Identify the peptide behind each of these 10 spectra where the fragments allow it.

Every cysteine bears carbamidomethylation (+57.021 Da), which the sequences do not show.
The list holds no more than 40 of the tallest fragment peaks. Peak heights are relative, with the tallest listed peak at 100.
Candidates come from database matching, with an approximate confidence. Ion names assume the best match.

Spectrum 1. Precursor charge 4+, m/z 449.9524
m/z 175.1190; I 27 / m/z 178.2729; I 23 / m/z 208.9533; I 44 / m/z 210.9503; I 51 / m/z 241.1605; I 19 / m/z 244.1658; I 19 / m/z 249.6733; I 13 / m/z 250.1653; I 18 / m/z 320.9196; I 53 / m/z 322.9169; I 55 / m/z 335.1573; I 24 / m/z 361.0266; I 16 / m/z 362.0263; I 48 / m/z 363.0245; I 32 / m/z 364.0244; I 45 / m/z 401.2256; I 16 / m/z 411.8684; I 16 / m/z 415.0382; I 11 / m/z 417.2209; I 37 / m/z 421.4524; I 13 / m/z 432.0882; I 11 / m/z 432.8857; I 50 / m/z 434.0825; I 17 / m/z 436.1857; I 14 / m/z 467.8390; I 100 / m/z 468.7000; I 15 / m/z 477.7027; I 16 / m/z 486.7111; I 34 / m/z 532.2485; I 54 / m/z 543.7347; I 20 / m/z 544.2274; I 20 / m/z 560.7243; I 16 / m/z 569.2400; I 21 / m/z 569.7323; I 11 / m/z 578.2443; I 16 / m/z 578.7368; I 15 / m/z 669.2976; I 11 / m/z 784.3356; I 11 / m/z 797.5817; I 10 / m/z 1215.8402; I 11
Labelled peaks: {"175.1190": "y1", "335.1573": "y6^2", "417.2209": "y4", "436.1857": "y8^2", "477.7027": "y9-H2O^2", "486.7111": "y9^2", "532.2485": "y5", "543.7347": "y10^2", "544.2274": "y10^2 M+1", "578.2443": "y11-H3PO4^2", "578.7368": "y11-H3PO4^2 M+1", "784.3356": "y7"}
Ranking:
- KKSSIS(ph)NTSDHDGANR, uncertain
- KKSS(ph)ISNTSDHDGANR, outside chance
- KKS(ph)SISNTSDHDGANR, outside chance
The fragments leave the site open.

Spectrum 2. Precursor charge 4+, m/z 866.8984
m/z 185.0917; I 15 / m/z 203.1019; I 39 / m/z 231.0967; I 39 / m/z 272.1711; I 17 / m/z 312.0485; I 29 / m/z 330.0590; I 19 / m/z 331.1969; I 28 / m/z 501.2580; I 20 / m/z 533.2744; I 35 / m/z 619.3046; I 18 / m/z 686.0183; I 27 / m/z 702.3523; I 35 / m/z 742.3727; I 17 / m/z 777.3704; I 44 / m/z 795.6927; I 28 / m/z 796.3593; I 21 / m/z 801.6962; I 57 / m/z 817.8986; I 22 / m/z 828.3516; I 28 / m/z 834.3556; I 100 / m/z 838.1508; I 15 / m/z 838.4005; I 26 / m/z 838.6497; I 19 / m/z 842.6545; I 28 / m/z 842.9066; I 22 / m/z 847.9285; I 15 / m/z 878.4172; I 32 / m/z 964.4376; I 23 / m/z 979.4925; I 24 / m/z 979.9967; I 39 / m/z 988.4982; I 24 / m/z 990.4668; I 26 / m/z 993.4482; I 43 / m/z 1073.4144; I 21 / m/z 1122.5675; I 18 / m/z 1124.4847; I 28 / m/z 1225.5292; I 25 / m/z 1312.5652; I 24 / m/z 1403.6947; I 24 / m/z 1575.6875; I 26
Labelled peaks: nothing assigned
Ranking: no peptide assigned

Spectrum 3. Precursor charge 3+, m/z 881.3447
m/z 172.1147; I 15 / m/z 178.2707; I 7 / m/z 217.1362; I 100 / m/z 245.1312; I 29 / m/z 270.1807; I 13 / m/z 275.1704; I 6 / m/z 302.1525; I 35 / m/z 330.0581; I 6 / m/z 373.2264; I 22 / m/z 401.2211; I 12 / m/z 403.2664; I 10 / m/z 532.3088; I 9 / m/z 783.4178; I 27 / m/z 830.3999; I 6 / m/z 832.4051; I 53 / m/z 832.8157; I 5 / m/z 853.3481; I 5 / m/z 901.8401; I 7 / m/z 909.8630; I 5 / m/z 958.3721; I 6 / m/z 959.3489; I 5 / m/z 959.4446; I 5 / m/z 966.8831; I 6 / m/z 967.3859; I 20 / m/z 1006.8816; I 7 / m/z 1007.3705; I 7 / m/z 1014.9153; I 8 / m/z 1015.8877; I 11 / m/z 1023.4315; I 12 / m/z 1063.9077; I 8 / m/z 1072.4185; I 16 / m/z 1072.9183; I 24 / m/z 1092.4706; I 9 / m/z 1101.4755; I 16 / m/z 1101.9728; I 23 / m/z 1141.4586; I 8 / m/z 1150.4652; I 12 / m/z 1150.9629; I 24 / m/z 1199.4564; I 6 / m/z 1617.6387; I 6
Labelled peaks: nothing assigned
Ranking: none found

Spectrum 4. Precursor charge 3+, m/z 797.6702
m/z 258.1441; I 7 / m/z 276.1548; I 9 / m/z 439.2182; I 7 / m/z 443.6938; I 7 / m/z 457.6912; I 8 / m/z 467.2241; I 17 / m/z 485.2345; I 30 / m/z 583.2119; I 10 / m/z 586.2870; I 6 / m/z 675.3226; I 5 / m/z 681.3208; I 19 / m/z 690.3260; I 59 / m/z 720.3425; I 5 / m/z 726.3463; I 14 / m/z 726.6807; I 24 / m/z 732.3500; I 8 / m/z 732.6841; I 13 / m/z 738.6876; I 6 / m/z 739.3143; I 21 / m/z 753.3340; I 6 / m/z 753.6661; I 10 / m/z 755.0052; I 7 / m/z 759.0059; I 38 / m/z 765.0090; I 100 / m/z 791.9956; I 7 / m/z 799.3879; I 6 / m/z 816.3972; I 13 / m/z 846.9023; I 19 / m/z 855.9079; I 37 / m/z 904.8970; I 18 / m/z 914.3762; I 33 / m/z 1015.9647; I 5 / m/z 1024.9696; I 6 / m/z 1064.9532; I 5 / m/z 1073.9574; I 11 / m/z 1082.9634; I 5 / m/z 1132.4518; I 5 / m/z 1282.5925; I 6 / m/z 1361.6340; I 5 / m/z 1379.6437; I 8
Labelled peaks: nothing assigned
Ranking: none found

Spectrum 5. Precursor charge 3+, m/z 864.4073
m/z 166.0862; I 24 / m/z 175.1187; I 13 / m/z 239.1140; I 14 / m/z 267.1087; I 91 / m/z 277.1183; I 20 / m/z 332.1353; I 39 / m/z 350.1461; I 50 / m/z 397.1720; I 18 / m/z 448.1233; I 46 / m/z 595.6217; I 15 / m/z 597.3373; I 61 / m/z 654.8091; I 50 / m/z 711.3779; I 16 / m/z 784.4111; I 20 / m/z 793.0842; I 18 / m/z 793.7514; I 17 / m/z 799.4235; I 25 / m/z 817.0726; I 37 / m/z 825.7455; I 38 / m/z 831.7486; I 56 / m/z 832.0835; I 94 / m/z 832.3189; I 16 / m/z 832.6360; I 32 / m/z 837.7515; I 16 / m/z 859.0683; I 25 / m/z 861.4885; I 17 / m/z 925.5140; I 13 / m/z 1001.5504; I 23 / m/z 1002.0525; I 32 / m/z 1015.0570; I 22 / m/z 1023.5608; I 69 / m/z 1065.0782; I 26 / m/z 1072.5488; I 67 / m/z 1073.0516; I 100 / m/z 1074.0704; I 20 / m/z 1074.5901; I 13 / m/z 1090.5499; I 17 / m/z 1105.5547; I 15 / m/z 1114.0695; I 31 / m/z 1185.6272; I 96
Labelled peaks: nothing assigned
Ranking: unidentified

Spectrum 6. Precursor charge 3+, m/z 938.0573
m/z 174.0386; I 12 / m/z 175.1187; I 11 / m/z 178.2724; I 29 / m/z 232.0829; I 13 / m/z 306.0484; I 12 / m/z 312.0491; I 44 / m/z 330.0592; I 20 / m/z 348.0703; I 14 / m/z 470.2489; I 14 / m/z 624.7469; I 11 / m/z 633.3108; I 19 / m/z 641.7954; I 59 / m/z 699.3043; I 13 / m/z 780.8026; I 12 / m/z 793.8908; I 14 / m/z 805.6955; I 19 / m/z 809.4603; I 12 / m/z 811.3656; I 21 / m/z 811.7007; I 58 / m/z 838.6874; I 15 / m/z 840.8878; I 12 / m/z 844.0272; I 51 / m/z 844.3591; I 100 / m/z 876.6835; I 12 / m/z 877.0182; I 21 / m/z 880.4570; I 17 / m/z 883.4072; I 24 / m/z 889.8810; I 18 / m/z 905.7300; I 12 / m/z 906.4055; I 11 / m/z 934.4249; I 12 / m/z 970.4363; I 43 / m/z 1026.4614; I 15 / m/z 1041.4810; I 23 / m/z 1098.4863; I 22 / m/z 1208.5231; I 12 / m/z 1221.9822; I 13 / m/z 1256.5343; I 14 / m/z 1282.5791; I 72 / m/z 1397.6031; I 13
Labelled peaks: nothing assigned
Ranking: none found

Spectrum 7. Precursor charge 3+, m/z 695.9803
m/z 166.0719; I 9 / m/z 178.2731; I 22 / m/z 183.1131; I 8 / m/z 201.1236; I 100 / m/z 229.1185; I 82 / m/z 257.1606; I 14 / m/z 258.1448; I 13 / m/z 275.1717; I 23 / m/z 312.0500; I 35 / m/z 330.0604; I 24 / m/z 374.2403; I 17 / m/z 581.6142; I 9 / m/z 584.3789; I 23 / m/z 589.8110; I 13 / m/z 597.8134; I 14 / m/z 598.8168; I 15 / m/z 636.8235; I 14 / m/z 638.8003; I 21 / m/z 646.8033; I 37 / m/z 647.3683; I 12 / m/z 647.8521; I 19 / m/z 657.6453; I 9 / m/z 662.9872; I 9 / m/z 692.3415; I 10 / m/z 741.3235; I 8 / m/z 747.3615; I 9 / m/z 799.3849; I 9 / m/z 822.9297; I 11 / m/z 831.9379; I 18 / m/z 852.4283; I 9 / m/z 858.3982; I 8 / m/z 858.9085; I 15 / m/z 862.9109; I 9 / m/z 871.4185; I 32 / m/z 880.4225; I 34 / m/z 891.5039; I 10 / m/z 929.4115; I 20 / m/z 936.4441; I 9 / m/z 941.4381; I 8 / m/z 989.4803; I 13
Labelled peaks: nothing assigned
Ranking: no confident match

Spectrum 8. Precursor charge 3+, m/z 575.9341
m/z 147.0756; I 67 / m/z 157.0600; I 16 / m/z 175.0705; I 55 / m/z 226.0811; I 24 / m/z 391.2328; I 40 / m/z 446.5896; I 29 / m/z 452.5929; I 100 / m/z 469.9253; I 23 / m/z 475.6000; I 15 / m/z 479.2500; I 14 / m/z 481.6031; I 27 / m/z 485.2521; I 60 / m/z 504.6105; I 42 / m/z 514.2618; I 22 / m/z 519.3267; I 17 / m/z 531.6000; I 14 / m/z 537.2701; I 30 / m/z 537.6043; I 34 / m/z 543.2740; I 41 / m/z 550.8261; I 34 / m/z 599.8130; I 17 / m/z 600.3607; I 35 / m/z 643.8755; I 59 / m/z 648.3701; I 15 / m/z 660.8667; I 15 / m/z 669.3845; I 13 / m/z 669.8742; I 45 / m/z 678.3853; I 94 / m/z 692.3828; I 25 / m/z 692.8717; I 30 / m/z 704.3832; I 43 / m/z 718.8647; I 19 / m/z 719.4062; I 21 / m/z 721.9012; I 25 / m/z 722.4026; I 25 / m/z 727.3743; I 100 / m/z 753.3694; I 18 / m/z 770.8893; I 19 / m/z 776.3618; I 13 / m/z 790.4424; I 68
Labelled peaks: {"147.0756": "a2", "157.0600": "b2-H2O", "175.0705": "b2", "391.2328": "y3", "519.3267": "y4", "543.2740": "precursor-H3PO4^3", "550.8261": "y10-H3PO4^2", "599.8130": "y10^2", "600.3607": "y11-H3PO4^2", "643.8755": "y12-H3PO4^2", "648.3701": "y5", "719.4062": "y6", "727.3743": "y13-H3PO4^2", "770.8893": "y14-H3PO4^2", "776.3618": "y13^2", "790.4424": "y7"}
Ranking:
- SSS(ph)SVS(ph)LKAAEKPFK, favoured
- SSSS(ph)VS(ph)LKAAEKPFK, outside chance
The fragments leave the site open.

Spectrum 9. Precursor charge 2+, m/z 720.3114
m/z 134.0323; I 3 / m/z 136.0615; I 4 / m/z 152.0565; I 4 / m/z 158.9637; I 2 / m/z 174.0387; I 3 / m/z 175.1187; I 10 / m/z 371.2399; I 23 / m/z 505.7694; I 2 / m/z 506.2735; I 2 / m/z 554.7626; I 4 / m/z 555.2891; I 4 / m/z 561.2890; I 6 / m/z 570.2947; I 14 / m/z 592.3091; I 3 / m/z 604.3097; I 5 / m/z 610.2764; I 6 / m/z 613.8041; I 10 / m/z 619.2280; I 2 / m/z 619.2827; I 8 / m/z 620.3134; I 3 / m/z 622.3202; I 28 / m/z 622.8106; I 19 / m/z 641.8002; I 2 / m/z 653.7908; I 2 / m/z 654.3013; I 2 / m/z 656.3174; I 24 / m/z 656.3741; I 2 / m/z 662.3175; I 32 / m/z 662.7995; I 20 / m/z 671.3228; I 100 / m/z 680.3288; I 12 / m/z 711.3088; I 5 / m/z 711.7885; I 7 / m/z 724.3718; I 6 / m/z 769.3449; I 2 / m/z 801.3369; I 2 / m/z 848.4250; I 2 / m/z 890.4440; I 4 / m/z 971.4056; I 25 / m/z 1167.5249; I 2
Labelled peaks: nothing assigned
Ranking: no reliable match

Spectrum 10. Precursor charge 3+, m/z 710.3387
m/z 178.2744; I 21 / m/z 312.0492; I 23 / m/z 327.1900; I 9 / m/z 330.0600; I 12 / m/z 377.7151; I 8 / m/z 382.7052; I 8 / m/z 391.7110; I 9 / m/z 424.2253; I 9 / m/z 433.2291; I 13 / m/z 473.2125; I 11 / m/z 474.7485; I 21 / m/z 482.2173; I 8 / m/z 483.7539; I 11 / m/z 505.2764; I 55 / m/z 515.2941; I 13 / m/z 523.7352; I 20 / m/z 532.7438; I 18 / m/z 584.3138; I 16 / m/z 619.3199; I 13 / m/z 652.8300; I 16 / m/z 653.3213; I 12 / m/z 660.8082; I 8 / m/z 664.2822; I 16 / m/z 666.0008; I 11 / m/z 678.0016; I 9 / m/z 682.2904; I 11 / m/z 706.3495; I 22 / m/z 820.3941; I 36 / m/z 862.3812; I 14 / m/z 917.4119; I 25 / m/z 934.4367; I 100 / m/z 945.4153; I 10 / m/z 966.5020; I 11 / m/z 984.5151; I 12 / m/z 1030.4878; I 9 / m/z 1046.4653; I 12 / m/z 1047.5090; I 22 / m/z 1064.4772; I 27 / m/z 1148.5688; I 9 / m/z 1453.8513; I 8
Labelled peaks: {"391.7110": "b8-H3PO4^2", "473.2125": "int(NPNF)", "482.2173": "b9-H2O^2", "505.2764": "y4", "515.2941": "b5", "532.7438": "b10-H2O^2", "584.3138": "b6-H3PO4", "619.3199": "y5", "664.2822": "b6-H2O", "682.2904": "b6", "706.3495": "y6", "820.3941": "y7", "862.3812": "b8-H2O", "917.4119": "y8-NH3", "934.4367": "y8", "984.5151": "b10-H3PO4", "1030.4878": "y9-NH3", "1064.4772": "b10-H2O", "1148.5688": "y10"}
Ranking:
- RGSTIS(ph)PTTTINNSNPNFK, probable
- RGS(ph)TISPTTTINNSNPNFK, outside chance
The fragments leave the site open.

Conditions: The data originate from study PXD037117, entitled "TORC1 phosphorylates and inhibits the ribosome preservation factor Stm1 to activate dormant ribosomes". Species in the dataset: Saccharomyces cerevisiae and Homo sapiens. The mass spectrometer was Orbitrap Fusion Lumos.